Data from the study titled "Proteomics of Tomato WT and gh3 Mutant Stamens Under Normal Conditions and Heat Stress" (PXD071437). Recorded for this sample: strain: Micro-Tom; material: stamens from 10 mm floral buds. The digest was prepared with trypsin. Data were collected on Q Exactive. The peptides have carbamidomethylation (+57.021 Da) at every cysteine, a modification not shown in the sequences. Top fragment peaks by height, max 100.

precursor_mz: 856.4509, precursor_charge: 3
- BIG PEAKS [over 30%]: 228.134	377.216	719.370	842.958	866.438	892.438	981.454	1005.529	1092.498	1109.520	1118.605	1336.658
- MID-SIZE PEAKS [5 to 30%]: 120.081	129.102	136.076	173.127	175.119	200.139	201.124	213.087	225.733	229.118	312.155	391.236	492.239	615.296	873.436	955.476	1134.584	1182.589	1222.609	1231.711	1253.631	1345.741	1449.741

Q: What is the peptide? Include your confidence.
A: {"KVYLSADDLLLNLQDFNLDTTR": "almost certain, 99%"}

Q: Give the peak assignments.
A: 120.081: imm. F | 136.076: imm. Y | 173.127: int. LS-CO | 175.119: y1 | 200.139: int. LN-CO | 201.124: int. LS | 228.134: int. LN | 229.118: int. DL | 377.216: y3 | 391.236: b3 | 492.239: y4 | 719.370: y6 | 842.958: b15-NH3²⁺ | 866.438: y7 | 892.438: b8 | 981.454: y8 | 1005.529: b9 | 1092.498: y9-NH3 | 1109.520: y9 | 1118.605: b10 | 1222.609: y10 | 1231.711: b11 | 1336.658: y11 | 1345.741: b12 | 1449.741: y12